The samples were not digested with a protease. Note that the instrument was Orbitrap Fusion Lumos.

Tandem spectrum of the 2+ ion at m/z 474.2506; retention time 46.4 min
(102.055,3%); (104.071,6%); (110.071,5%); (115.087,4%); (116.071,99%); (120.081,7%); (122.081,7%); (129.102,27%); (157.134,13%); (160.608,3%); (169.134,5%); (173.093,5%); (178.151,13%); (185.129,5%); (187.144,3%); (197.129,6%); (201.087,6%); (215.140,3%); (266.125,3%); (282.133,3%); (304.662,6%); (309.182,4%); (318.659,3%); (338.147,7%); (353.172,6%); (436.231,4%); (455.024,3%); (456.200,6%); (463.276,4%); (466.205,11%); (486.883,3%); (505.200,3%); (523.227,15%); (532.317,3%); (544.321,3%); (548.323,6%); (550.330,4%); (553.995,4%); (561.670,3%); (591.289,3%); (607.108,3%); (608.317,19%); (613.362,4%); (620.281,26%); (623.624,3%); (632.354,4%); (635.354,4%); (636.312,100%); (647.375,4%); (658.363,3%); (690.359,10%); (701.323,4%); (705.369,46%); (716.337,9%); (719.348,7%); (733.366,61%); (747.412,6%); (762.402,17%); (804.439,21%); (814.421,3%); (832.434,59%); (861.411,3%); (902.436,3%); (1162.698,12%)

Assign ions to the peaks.
y1 = 116.07, y2 = 215.14, y7 = 747.41, b2 = 201.09, b3 = 338.15, b4 = 466.21, b5 = 523.23, b6 = 636.31, b6^2+ = 318.66, b7 = 733.37, b8 = 832.43, y2-18 = 197.13, b7-17 = 716.34, b8-18 = 814.42, a2 = 173.09, a6 = 608.32, a7 = 705.37, a8 = 804.44, HQ internal = 266.13, HQGL internal = 436.23, immonium E = 102.06, immonium H = 110.07

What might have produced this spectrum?
AEHQGLPVP [almost certain, 99%]

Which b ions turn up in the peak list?
b2, b3, b4, b5, b6, b7 and b8.

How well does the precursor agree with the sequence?
By calculation the m/z is 474.2509, which means an error of -0.6 ppm.

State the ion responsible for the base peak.
m/z 636.312 is b6: the first 6 residues (AEHQGL), charge 1+.

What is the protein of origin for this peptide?
Centrosomal protein of 170 kDa protein B (CEP170B, Q9Y4F5), residues 645 to 653.